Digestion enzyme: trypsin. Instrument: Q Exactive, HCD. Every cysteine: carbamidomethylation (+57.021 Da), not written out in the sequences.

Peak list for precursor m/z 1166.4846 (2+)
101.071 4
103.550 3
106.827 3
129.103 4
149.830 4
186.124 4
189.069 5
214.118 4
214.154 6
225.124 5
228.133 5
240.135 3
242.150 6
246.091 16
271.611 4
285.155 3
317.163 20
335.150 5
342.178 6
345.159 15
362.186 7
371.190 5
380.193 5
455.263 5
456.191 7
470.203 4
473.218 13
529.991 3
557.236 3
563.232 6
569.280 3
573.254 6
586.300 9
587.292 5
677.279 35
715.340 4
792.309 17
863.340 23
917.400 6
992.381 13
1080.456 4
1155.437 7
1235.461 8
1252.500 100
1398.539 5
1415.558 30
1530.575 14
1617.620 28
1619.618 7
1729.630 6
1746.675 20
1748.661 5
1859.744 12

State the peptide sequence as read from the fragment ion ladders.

The neutral mass of the precursor (m/z 1166.4846, 2+) is 2330.955 Da.

y series | from C-terminus | start H2O + H+ (19.018):
y2 335.150: +316.132 = a gap that could be C(+57.02) + R
y4 563.232: +228.082 = a gap that could be M + P, or N + N
y5 677.279: +114.047 = N
y6 792.309: +115.030 = D
y7 863.340: +71.031 = A
y8 992.381: +129.041 = E
y9 1155.437: +163.056 = Y
y10 1252.500: +97.063 = P
y11 1415.558: +163.058 = Y
y12 1530.575: +115.017 = D
y13 1617.620: +87.045 = S
y14 1746.675: +129.055 = E
y15 1859.744: +113.069 = L/I
Step from the final y ion to the whole peptide (MH+): 472.22 = residues left unassigned

The b series is read from the N-terminus and starts from a proton (1.007):
b2 189.069: +188.062 = a gap that could be G + M, or S + T
b3 246.091: +57.022 = G
b4 345.159: +99.068 = V
b5 473.218: +128.059 = Q
b6 586.300: +113.082 = L/I
b7 715.340: +129.040 = E
b9 917.400: +202.060 = a gap that could be A + M, or D + S
b10 1080.456: +163.056 = Y

Sequence with mass gaps: (188.062 Da)GVQLESDYPYEADN(228.082 Da)(316.132 Da). L is written for L/I.

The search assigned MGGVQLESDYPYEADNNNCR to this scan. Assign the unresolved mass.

Gap 188.062 -> MG (188.062)
Gap 228.082 -> NN (228.086)
Gap 316.132 -> C[+57.0215]R (316.132)
Its calculated mass is 2330.953 Da, and the precursor gives 2330.955.

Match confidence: secure, 99%
Identified fragments: {"101.071": "imm Q", "189.069": "b2", "214.118": "GGV internal", "214.154": "QL-CO internal", "228.133": "VQ internal", "242.150": "QL internal", "246.091": "b3", "285.155": "GVQ internal", "317.163": "a4", "335.150": "y2", "342.178": "GGVQ internal", "345.159": "b4", "371.190": "QLE internal", "456.191": "b5-NH3", "473.218": "b5", "563.232": "y4", "569.280": "b6-NH3", "586.300": "b6", "677.279": "y5", "715.340": "b7", "792.309": "y6", "863.340": "y7", "917.400": "b9", "992.381": "y8", "1080.456": "b10", "1155.437": "y9", "1235.461": "y10-NH3", "1252.500": "y10", "1398.539": "y11-NH3", "1415.558": "y11", "1530.575": "y12", "1617.620": "y13", "1729.630": "y14-NH3", "1746.675": "y14", "1859.744": "y15"}